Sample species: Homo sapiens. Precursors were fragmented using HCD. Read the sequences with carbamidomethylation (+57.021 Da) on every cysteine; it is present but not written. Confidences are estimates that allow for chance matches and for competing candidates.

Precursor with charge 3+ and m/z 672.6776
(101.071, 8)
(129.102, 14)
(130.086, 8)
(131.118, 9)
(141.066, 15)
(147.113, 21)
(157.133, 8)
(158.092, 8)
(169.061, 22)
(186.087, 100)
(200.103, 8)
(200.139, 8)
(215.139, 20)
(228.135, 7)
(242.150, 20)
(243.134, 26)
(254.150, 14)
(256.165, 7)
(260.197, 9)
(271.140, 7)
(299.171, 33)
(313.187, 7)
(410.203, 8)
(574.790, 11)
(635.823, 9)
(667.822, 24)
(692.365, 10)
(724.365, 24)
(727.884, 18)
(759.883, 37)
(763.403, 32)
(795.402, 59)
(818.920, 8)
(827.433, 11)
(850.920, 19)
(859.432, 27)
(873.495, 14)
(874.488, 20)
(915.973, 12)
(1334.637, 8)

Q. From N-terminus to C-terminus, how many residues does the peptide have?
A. 19 residues long.

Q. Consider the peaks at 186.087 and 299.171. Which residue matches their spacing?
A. The difference is 113.084, which corresponds to leucine or isoleucine (L/I), residue mass 113.084.

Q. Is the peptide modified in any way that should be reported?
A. Affirmative: oxidation on M16.

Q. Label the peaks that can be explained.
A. y1 +K = 147.113, y2 +L = 260.197, y10++ = 574.790, y12 +AD = 1334.637, y12++ = 667.822, y13++ +I = 724.365, y14++ +A = 759.883, y15++ +A = 795.402, y16++ +Q = 859.432, y17++ +L = 915.973, b2 +AN = 186.087, b3 +L = 299.171, y1-H2O = 129.102, y1-NH3 = 130.086, y12-CH4SO++ = 635.823, y13-CH4SO++ = 692.365, y14-CH4SO++ = 727.884, y15-CH4SO++ = 763.403, y16-CH4SO++ = 827.433, y16-NH3++ = 850.920, b2-NH3 = 169.061, b4-NH3 = 410.203, a2 = 158.092, internal QA = 200.103, internal NL-CO = 200.139, internal NL = 228.135, internal LQ = 242.150, internal AAI = 256.165, internal QAA = 271.140, internal LQA = 313.187, imm Q = 101.071

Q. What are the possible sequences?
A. ANLQAAIADAEQRGEM[Oxidation]ALK
Match probability: 99%

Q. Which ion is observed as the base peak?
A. Peak at m/z 186.087, assigned b2: the first 2 residues (AN), charge 1+.